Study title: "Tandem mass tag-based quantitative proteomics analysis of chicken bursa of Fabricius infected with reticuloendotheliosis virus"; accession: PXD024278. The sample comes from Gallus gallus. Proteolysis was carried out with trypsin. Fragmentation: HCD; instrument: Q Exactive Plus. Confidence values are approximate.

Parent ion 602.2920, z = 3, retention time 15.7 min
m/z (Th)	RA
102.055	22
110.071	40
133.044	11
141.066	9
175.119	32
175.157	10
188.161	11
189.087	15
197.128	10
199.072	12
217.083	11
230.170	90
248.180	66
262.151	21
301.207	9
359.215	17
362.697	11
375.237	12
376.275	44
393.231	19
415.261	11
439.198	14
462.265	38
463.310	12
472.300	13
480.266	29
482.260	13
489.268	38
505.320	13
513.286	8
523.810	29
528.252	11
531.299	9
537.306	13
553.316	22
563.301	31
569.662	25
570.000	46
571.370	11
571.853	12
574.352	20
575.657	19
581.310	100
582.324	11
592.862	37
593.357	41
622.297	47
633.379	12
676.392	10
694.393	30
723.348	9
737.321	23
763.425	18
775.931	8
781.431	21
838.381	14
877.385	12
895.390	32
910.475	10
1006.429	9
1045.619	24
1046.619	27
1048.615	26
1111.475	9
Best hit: [TMT6plex]-YSTISEGTDC[Carbamidomethyl]SISR, probability 99%
Theoretical neutral mass: 1803.8512 Da | Precursor mass error: +1.7 ppm | Cleavages seen: 13 of 13 | Protein: Cell division cycle associated 2 (CDCA2, A0A3Q3AKP0) | Location: 434-447 | Taxon: Gallus gallus
Annotation: [(175.12, "y1 +R"), (262.15, "y2 +S"), (375.24, "y3 +I"), (462.27, "y4 +S"), (622.30, "y5 +C[Carbamidomethyl]"), (737.32, "y6 +D"), (838.38, "y7 +T"), (895.39, "y8 +G"), (1111.48, "y10 +SE"), (393.23, "b1 +[TMT6plex]-Y"), (480.27, "b2 +S"), (581.31, "b3 +T"), (694.39, "b4 +I"), (781.43, "b5 +S"), (910.48, "b6 +E"), (877.39, "y8-H2O"), (439.20, "y8-H2O^2"), (1006.43, "y9-H2O"), (563.30, "b3-H2O"), (676.39, "b4-H2O"), (763.43, "b5-H2O"), (553.32, "a3"), (102.06, "immonium E"), (133.04, "immonium C(cam)"), (230.17, "cleaved tag")]